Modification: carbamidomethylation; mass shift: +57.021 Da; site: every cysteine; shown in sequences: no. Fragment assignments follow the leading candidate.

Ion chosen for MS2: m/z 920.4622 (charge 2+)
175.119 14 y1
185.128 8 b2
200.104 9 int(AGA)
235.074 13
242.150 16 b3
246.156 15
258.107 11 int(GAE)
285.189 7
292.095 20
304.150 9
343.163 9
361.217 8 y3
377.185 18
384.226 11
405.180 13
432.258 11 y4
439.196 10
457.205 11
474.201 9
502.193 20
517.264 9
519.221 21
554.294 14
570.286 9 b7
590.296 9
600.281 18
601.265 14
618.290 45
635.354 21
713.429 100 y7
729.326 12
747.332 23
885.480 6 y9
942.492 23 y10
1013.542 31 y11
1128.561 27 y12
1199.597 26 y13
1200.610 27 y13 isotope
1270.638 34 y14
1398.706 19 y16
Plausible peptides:
  LAGAEGAAADAGGDPALASVR, probability 0.99
Modified residues: none
Theoretical neutral mass: 1838.9123 Da
Backbone bonds with an ion: 13 of 20
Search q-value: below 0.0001
Organism: Pseudomonas aeruginosa
Neutral mass: 1838.910 Da
Order taken from the database: L1-A2, A4-E5, G6-A7, G13-D14, P15-L17, S19-V20

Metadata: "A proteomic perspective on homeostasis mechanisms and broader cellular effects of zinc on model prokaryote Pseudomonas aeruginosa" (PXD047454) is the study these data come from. Source organism: Pseudomonas aeruginosa PAO1. The sample: material: cells; medium: M9 minimal medium; time: 16 h (mid-log phase). The proteins had been digested by trypsin. Source instrument: Q Exactive.